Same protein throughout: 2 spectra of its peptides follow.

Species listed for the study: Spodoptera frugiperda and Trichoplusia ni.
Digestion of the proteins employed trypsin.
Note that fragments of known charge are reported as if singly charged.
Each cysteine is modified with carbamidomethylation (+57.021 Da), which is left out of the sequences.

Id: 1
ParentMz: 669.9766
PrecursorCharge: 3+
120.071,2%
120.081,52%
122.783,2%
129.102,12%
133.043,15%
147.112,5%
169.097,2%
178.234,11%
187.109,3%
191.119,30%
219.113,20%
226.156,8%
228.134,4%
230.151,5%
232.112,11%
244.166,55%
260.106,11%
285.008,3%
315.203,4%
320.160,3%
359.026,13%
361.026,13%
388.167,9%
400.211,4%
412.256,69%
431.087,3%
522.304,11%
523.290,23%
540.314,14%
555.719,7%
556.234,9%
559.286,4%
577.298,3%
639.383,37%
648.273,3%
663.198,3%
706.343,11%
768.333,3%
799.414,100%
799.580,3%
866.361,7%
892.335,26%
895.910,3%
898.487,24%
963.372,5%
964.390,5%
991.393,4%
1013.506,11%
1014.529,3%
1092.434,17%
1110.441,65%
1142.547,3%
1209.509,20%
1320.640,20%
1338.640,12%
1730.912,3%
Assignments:
y1 147.112
y2 244.166
y3 315.203
y4 412.256
y5 540.314
y6 639.383
y7 799.414
y7^2 400.211
y8 898.487
y9 1013.506
y10 1142.547
b2 219.113
b3 320.160
b5 577.298
b6 706.343
b9 1110.441
b9^2 555.719
b10 1209.509
y1-18 129.102
y2-18 226.156
y5-17 523.290
b5-18 559.286
b9-18 1092.434
a2 191.119
internal PA 169.097
internal VQ 228.134
internal TK 230.151
internal VC-28 232.112
internal VC 260.106
internal CVQ 388.167
Imm-F 120.081
Imm-C(cam) 133.043
Top candidate: FATKEECEDVCVQPAPK
Assignment confidence: confident
Lower-ranked matches: none in contention

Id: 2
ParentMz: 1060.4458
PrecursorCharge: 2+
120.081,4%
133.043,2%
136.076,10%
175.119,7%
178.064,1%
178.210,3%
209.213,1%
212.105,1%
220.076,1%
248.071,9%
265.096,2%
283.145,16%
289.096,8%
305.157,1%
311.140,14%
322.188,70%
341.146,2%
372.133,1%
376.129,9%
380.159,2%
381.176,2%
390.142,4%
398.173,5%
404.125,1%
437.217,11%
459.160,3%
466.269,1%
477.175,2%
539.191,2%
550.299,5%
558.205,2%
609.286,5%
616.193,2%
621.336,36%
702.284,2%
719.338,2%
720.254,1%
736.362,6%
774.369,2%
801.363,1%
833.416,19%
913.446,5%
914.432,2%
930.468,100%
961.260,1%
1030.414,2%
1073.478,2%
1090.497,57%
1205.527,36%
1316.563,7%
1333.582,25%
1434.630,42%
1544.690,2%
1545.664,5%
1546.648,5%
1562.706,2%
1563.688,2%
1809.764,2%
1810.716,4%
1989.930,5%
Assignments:
y1 175.119
y2 322.188
y3 437.217
y4 550.299
y5 621.336
y6 736.362
y7 833.416
y8 930.468
y9 1090.497
y10 1205.527
y11 1333.582
y12 1434.630
y13 1562.706
y15 1809.764
b2 311.140
b3 398.173
b4 558.205
y2-17 305.157
y6-17 719.338
y8-17 913.446
y9-17 1073.478
y11-17 1316.563
y13-18 1544.690
y13-17 1545.664
b3-18 380.159
a2 283.145
internal SC-28 220.076
internal SC 248.071
internal CQ 289.096
internal CQT-18 372.133
internal SCQ 376.129
internal PPDA 381.176
internal CQT 390.142
internal QDC 404.125
internal SCQT 477.175
internal PPDAID 609.286
Imm-F 120.081
Imm-C(cam) 133.043
Imm-Y 136.076
Top candidate: YFSCQTQDCPPDAIDFR
Assignment confidence: confident
Lower-ranked matches: none in contention

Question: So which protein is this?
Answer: Hemolin (LOC113507179, A0A7E5WY89, Trichoplusia ni).